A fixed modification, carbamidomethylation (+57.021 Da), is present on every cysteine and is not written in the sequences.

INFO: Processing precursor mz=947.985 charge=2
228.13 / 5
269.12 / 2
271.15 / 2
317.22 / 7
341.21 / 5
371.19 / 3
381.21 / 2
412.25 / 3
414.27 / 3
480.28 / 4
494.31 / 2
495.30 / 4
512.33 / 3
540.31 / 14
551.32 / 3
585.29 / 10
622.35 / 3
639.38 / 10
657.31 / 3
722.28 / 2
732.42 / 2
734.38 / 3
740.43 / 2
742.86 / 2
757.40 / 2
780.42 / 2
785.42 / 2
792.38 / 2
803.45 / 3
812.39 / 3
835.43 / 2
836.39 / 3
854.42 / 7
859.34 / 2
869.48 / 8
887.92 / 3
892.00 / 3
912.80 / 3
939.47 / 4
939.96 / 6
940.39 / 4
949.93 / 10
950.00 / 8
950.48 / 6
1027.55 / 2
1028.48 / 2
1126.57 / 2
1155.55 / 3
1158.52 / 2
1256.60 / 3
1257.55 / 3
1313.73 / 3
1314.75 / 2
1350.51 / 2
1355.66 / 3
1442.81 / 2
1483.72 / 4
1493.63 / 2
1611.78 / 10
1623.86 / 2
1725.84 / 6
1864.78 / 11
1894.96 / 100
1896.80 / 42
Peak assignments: 317.22 = y3, 480.28 = y4, 1155.55 = y9, 1256.60 = y10, 1355.66 = y11, 1483.72 = y12, 1611.78 = y13, 412.25 = b4, 540.31 = b5, 639.38 = b6, 740.43 = b7, 869.48 = b8, 854.42 = y14-NH3²⁺, 622.35 = b6-NH3, 939.47 = parent-NH3²⁺, 1894.96 = parent
Proposed sequence: AVLQQVTEDGCK(+86.04)YGLK
Probability: 0.85
Other candidates: another sequence or form (confidence 0.15)
Monoisotopic mass: 1893.9506 Da
Bonds covered: 8 of 15
Source protein: Probable arginine--tRNA ligase, mitochondrial (Rars2, Q3U186)
Position in protein: 100-115
Taxon: Mus musculus
Measured neutral mass: 1893.955 Da

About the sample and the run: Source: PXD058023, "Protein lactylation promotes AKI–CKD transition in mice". Biological source: Mus musculus. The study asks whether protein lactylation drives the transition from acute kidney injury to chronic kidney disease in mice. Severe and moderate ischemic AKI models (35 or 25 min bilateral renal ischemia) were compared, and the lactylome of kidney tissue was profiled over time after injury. The sample: material: kidney. Protein cleavage by trypsin. Instrument = timsTOF Pro. The software merged each recognised isotope cluster into one peak at charge 1.